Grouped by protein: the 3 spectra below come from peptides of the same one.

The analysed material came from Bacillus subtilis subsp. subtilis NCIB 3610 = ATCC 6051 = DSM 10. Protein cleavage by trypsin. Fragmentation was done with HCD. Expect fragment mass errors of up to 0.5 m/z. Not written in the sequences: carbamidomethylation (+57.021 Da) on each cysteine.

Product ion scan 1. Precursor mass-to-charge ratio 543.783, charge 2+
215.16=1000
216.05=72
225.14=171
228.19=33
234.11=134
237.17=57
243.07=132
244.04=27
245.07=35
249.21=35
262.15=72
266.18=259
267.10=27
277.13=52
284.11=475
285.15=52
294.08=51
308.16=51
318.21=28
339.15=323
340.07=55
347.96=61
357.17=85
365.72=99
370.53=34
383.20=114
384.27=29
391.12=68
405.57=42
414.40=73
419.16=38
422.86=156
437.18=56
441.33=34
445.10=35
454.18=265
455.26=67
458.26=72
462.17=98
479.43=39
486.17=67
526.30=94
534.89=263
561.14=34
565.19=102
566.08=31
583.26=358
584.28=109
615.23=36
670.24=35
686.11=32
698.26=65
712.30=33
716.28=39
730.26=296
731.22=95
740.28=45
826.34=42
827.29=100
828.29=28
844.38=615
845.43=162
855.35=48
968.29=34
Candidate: EINFEAVHK, probability 0.99
Assigned peaks:
215.16=1000 a2
216.05=72 ?
225.14=171 b2-H2O
228.19=33 ?
234.11=134 ?
237.17=57 ?
243.07=132 b2
244.04=27 ?
245.07=35 ?
249.21=35 ?
262.15=72 ?
266.18=259 y2-H2O
267.10=27 ?
277.13=52 ?
284.11=475 y2
285.15=52 ?
294.08=51 ?
308.16=51 ?
318.21=28 ?
339.15=323 b3-H2O
340.07=55 ?
347.96=61 ?
357.17=85 b3
365.72=99 y6^2
370.53=34 ?
383.20=114 y3
384.27=29 y3 iso1
391.12=68 ?
405.57=42 ?
414.40=73 ?
419.16=38 ?
422.86=156 y7^2
437.18=56 y4-NH3
441.33=34 ?
445.10=35 ?
454.18=265 y4
455.26=67 y4 iso1
458.26=72 ?
462.17=98 ?
479.43=39 ?
486.17=67 b4-H2O
526.30=94 ?
534.89=263 prec-H2O^2
561.14=34 ?
565.19=102 y5-H2O
566.08=31 y5-H2O iso1
583.26=358 y5
584.28=109 y5 iso1
615.23=36 b5-H2O
670.24=35 ?
686.11=32 ?
698.26=65 ?
712.30=33 y6-H2O
716.28=39 ?
730.26=296 y6
731.22=95 y6 iso1
740.28=45 ?
826.34=42 y7-H2O
827.29=100 y7-NH3
828.29=28 y7-NH3 iso1
844.38=615 y7
845.43=162 y7 iso1
855.35=48 ?
968.29=34 ?

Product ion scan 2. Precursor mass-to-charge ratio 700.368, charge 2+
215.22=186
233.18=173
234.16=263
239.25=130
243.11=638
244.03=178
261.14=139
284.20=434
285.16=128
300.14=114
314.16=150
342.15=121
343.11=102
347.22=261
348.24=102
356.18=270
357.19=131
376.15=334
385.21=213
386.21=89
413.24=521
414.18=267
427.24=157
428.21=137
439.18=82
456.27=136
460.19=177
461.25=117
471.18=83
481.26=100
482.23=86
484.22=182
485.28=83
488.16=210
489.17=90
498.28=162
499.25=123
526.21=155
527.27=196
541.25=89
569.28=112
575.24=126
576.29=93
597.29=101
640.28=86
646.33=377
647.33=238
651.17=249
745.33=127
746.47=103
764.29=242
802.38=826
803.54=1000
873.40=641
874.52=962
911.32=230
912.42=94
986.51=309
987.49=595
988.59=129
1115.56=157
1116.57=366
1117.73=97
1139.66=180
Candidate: LFDLFLYPSER, probability 0.99
Assigned peaks:
215.22=186 ?
233.18=173 a2
234.16=263 ?
239.25=130 ?
243.11=638 b2-H2O
244.03=178 ?
261.14=139 b2
284.20=434 ?
285.16=128 ?
300.14=114 ?
314.16=150 ?
342.15=121 ?
343.11=102 ?
347.22=261 ?
348.24=102 ?
356.18=270 ?
357.19=131 ?
376.15=334 b3
385.21=213 ?
386.21=89 ?
413.24=521 ?
414.18=267 ?
427.24=157 ?
428.21=137 ?
439.18=82 ?
456.27=136 y7^2
460.19=177 ?
461.25=117 ?
471.18=83 b4-H2O
481.26=100 ?
482.23=86 ?
484.22=182 ?
485.28=83 ?
488.16=210 y4
489.17=90 b4
498.28=162 ?
499.25=123 ?
526.21=155 ?
527.27=196 ?
541.25=89 ?
569.28=112 ?
575.24=126 ?
576.29=93 ?
597.29=101 ?
640.28=86 ?
646.33=377 ?
647.33=238 ?
651.17=249 y5
745.33=127 ?
746.47=103 ?
764.29=242 y6
802.38=826 ?
803.54=1000 ?
873.40=641 ?
874.52=962 ?
911.32=230 y7
912.42=94 ?
986.51=309 ?
987.49=595 ?
988.59=129 ?
1115.56=157 ?
1116.57=366 ?
1117.73=97 ?
1139.66=180 ?

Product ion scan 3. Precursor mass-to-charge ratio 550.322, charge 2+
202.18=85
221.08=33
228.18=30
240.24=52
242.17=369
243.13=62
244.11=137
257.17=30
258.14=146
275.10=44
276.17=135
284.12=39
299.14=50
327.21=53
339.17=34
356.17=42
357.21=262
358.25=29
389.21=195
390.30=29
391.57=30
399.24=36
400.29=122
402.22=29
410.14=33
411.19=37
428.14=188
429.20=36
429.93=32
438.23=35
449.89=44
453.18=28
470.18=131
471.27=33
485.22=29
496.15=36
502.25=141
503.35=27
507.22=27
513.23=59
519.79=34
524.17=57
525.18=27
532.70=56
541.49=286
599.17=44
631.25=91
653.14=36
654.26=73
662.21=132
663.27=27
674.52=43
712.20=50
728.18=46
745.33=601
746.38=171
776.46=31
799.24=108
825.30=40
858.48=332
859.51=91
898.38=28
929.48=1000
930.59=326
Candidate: AVAINELIEK, probability 0.99
Assigned peaks:
202.18=85 ?
221.08=33 ?
228.18=30 ?
240.24=52 ?
242.17=369 b3
243.13=62 ?
244.11=137 ?
257.17=30 ?
258.14=146 y2-H2O
275.10=44 ?
276.17=135 y2
284.12=39 ?
299.14=50 ?
327.21=53 a4
339.17=34 ?
356.17=42 ?
357.21=262 ?
358.25=29 ?
389.21=195 y3
390.30=29 y3 iso1
391.57=30 ?
399.24=36 ?
400.29=122 ?
402.22=29 ?
410.14=33 ?
411.19=37 ?
428.14=188 ?
429.20=36 ?
429.93=32 ?
438.23=35 ?
449.89=44 ?
453.18=28 ?
470.18=131 ?
471.27=33 ?
485.22=29 y4-NH3
496.15=36 ?
502.25=141 y4
503.35=27 y4 iso1
507.22=27 ?
513.23=59 ?
519.79=34 ?
524.17=57 ?
525.18=27 ?
532.70=56 ?
541.49=286 prec-H2O^2
599.17=44 ?
631.25=91 y5
653.14=36 ?
654.26=73 ?
662.21=132 ?
663.27=27 ?
674.52=43 ?
712.20=50 ?
728.18=46 ?
745.33=601 y6
746.38=171 y6 iso1
776.46=31 ?
799.24=108 ?
825.30=40 ?
858.48=332 y7
859.51=91 y7 iso1
898.38=28 ?
929.48=1000 y8
930.59=326 y8 iso1

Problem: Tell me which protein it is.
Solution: Octanoyltransferase LipM (lipM, P54511).

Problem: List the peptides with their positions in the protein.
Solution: EINFEAVHK (60-68), LFDLFLYPSER (193-203), AVAINELIEK (216-225).

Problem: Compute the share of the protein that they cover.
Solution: Residues covered: 30; residues in the protein: 278; coverage: 11%.